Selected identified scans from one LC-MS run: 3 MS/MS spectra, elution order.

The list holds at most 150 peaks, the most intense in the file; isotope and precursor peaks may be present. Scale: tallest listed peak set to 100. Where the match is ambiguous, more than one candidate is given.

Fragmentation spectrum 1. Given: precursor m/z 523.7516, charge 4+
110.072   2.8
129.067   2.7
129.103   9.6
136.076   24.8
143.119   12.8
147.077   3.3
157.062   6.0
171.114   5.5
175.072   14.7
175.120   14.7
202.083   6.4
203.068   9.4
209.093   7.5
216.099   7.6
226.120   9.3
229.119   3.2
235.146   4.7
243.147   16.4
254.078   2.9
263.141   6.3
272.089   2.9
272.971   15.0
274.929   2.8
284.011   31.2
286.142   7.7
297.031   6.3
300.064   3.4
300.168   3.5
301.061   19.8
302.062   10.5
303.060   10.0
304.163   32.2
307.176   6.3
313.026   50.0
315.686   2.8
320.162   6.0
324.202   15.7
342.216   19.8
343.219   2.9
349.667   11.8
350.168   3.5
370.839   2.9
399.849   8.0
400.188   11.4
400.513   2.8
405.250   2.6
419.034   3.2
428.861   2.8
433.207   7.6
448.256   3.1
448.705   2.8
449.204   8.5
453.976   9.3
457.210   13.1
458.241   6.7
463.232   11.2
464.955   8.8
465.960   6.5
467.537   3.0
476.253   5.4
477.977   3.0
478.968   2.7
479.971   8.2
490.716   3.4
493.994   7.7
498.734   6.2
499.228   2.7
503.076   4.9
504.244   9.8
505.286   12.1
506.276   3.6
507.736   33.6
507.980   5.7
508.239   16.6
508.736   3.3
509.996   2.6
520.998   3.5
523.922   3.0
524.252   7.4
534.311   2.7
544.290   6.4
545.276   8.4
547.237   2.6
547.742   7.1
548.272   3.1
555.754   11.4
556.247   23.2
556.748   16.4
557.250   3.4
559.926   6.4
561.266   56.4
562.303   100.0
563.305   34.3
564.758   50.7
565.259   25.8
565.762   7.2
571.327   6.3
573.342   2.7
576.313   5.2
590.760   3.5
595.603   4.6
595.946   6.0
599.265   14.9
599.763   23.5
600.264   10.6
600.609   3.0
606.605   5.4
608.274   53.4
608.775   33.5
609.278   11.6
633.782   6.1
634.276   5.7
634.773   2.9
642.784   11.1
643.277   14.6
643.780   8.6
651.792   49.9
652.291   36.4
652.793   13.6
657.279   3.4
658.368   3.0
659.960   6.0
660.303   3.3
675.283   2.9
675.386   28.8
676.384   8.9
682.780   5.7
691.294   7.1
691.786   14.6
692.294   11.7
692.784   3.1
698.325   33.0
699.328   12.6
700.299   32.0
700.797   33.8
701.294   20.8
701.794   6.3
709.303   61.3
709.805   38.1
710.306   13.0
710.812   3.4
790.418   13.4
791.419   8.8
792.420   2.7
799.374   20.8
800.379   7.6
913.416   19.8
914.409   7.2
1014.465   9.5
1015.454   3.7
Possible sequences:
- LKVYGIDSSNTNTHGAEER selected as M+1 | probable
PTMs: none
Ions assigned:
- y1, 175.120
- y2, 304.163
- y3, 433.207
- y4, 504.244
- y5, 561.266
- y6, 698.325
- y6++, 349.667
- y7, 799.374
- y7++, 400.188
- y8, 913.416
- y8++, 457.210
- y9, 1014.465
- y9++, 507.736
- y10++, 564.758
- y11++, 608.274
- y12++, 651.792
- y13++, 709.303
- y9-H2O++, 498.734
- y9-NH3++, 499.228
- y10-H2O++, 555.754
- y10-NH3++, 556.247
- y11-H2O++, 599.265
- y11-NH3++, 599.763
- y12-H2O++, 642.784
- y12-NH3++, 643.277
- y13-H2O++, 700.299
- y13-NH3++, 700.797
- internal GA, 129.067
- internal GI-CO, 143.119
- internal SS-CO, 147.077
- internal SS-H2O, 157.062
- internal GI, 171.114
- internal SS, 175.072
- internal SN, 202.083
- internal DS, 203.068
- internal NT, 216.099
- internal ID, 229.119
- internal VY-CO, 235.146
- internal VY, 263.141
- internal GID, 286.142
- internal VYG, 320.162
- internal KVYG, 448.256
- internal YGID, 449.204
- H immonium, 110.072
- Y immonium, 136.076
- y6++ 13C, 350.168
- y9++ 13C, 508.239
- y9++ 13C2, 508.736
- y10-NH3++ 13C, 556.748
- y10-NH3++ 13C2, 557.250
- y10++ 13C, 565.259
- y10++ 13C2, 565.762
- y11-NH3++ 13C, 600.264
- y11++ 13C, 608.775
- y11++ 13C2, 609.278
- y12-NH3++ 13C, 643.780
- y12++ 13C, 652.291
- y12++ 13C2, 652.793
- y6 13C, 699.328
- y13-NH3++ 13C, 701.294
- y13-NH3++ 13C2, 701.794
- y13++ 13C, 709.805
- y13++ 13C2, 710.306
- y13++ 13C3, 710.812
- y7 13C, 800.379

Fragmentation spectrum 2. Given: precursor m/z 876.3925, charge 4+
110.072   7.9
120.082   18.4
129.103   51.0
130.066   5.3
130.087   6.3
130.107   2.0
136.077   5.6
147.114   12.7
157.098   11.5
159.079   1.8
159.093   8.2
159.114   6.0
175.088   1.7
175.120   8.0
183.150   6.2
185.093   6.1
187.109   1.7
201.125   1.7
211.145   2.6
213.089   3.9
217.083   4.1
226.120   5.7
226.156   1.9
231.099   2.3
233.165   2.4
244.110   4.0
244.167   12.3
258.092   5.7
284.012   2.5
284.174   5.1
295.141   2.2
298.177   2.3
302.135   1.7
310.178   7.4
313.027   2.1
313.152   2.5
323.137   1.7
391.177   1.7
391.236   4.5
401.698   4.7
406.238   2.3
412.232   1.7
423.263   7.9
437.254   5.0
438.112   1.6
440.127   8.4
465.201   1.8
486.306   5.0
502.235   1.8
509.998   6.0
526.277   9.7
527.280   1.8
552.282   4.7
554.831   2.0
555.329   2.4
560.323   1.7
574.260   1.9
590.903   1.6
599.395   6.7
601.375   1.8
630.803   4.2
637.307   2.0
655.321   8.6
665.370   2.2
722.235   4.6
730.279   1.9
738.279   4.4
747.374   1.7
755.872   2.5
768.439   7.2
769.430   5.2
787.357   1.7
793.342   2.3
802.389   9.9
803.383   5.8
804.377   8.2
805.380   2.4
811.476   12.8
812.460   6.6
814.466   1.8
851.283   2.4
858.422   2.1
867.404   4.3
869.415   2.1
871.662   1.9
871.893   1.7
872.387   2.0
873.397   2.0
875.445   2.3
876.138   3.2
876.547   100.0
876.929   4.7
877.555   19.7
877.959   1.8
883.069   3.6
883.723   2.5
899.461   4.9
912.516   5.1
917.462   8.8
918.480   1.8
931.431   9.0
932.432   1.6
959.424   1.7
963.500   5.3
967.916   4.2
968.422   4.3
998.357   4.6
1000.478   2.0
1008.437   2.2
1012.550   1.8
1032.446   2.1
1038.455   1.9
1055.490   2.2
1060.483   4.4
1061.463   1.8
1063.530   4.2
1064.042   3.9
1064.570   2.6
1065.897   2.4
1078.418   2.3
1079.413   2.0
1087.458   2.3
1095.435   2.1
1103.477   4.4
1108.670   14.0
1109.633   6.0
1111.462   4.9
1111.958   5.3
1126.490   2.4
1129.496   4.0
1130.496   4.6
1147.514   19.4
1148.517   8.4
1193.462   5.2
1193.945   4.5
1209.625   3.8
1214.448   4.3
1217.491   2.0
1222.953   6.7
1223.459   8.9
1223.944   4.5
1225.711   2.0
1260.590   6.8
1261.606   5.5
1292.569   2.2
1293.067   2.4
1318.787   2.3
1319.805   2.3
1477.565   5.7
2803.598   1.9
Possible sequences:
- [+43.0058]-FTSNSEIKGVC[+57.0215]SVGC[+57.0215]C[+57.0215]YHLLSEEFENQHK | probable
PTMs: carbamylation on the N-terminus, carbamidomethylation on C11, carbamidomethylation on C15 and carbamidomethylation on C16 | Mass error: +0.6 ppm
Ions assigned:
- y1, 147.114
- y2, 284.174
- y3, 412.232
- y4, 526.277
- y5, 655.321
- y6, 802.389
- y6++, 401.698
- y7, 931.431
- y8, 1060.483
- y9, 1147.514
- y9++, 574.260
- y10, 1260.590
- y10++, 630.803
- y12++, 755.872
- y1-H2O, 129.103
- y1-NH3, 130.087
- y5-H2O, 637.307
- y9-H2O, 1129.496
- precursor-H2O++++, 871.893
- H immonium, 110.072
- F immonium, 120.082
- Y immonium, 136.077
- y1-H2O 13C, 130.107
- y4 13C, 527.280
- y7 13C, 932.432
- y9-H2O 13C, 1130.496
- y9 13C, 1148.517

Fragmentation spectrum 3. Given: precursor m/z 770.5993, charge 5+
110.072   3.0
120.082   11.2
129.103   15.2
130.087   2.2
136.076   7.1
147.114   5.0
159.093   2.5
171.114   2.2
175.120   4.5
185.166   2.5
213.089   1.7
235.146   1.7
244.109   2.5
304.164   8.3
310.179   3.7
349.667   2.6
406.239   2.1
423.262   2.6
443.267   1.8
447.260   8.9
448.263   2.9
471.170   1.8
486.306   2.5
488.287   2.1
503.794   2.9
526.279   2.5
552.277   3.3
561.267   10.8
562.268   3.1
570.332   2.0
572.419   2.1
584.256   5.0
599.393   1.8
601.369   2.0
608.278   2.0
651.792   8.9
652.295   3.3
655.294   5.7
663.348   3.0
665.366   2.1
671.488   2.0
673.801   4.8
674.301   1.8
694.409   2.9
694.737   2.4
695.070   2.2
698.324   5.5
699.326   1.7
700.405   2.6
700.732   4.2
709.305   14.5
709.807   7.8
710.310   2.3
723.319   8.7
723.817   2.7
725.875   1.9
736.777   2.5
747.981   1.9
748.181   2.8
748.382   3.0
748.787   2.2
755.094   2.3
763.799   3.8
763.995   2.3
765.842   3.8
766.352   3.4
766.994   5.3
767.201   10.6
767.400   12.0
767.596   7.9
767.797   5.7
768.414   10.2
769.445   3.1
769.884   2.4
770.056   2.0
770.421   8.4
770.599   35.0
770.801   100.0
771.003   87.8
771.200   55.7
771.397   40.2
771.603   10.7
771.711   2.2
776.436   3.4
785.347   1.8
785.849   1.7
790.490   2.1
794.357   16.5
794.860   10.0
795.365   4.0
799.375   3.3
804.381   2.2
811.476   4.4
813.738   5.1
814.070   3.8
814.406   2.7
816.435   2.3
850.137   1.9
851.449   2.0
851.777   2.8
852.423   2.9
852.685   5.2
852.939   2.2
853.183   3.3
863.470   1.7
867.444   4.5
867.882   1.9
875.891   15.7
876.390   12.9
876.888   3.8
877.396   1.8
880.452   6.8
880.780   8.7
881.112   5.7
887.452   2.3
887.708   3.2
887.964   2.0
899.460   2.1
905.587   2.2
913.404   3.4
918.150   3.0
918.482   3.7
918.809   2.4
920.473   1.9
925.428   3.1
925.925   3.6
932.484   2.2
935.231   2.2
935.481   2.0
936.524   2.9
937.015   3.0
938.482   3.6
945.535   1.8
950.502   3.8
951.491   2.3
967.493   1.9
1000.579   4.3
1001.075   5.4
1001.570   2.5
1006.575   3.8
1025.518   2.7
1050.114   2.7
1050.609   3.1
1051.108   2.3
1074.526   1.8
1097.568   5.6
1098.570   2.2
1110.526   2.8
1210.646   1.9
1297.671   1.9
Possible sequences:
- LGSGKGYLSSFLSLKYGLKVYGIDSSNTNTHGAEER | confident
PTMs: none | Mass error: +5.7 ppm
Ions assigned:
- y1, 175.120
- y2, 304.164
- y5, 561.267
- y6, 698.324
- y6++, 349.667
- y7, 799.375
- y8, 913.404
- y11++, 608.278
- y12++, 651.792
- y13++, 709.305
- y14++, 765.842
- y15++, 794.357
- y16++, 875.891
- y16+++, 584.256
- y17++, 925.428
- y20++, 1074.526
- y22+++, 813.738
- y23+++, 851.449
- y24+++, 880.452
- y25+++, 918.150
- y35^5, 747.981
- b2, 171.114
- b5, 443.267
- b7, 663.348
- b8, 776.436
- b9, 863.470
- b10, 950.502
- b11, 1097.568
- b12, 1210.646
- b13, 1297.671
- b18++, 936.524
- b19++, 1000.579
- b20++, 1050.114
- b20+++, 700.405
- b23+++, 811.476
- y4-NH3++, 244.109
- y15-H2O++, 785.347
- b10-H2O, 932.484
- precursor-H2O^5, 766.994
- precursor-NH3^5, 767.201
- precursor^5, 770.599
- H immonium, 110.072
- F immonium, 120.082
- Y immonium, 136.076
- y5 13C, 562.268
- y12++ 13C, 652.295
- y6 13C, 699.326
- y13++ 13C, 709.807
- y13++ 13C2, 710.310
- y35^5 13C, 748.181
- y35^5 13C2, 748.382
- precursor-NH3^5 13C, 767.400
- precursor-NH3^5 13C2, 767.596
- precursor-NH3^5 13C3, 767.797
- precursor^5 13C, 770.801
- precursor^5 13C2, 771.003
- precursor^5 13C3, 771.200
- y15-H2O++ 13C, 785.849
- y15++ 13C, 794.860
- y15++ 13C2, 795.365
- y22+++ 13C, 814.070
- y22+++ 13C2, 814.406
- y23+++ 13C, 851.777
- y16++ 13C, 876.390
- y16++ 13C2, 876.888
- y16++ 13C3, 877.396
- y24+++ 13C, 880.780
- y24+++ 13C2, 881.112
- y25+++ 13C, 918.482
- y25+++ 13C2, 918.809
- y17++ 13C, 925.925
- b19++ 13C, 1001.075
- b19++ 13C2, 1001.570
- b20++ 13C, 1050.609
- b20++ 13C2, 1051.108
- b11 13C, 1098.570

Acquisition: Taxonomy: Homo sapiens. Acquired with HCD fragmentation.